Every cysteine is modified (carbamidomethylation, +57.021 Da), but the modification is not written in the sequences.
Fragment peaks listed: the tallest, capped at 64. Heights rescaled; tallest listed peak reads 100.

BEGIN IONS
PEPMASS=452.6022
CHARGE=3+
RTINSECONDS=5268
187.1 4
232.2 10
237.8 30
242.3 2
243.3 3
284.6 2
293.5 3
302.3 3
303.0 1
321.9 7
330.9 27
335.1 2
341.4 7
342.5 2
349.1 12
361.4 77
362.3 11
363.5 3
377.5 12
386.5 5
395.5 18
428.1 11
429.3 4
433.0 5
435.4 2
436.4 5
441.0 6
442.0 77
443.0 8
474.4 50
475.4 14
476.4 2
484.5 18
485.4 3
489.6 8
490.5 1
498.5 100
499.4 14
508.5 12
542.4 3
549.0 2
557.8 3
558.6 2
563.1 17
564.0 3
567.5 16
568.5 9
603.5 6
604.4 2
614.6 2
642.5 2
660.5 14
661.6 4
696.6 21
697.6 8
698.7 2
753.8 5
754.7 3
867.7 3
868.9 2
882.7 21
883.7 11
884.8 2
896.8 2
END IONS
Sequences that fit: none found

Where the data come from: The sample analysed here came from Homo sapiens. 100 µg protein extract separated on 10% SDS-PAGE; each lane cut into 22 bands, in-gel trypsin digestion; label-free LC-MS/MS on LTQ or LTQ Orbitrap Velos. The sample: material: carotid atherosclerotic plaque tissue; clinical group: carotid atherosclerosis; method: SDS-PAGE in-gel tryptic digest, label-free LC-MS/MS; fraction: gel band 14. Protease used: trypsin. Fragmentation used: CID. MS2 resolution: low (0.5 m/z tolerance).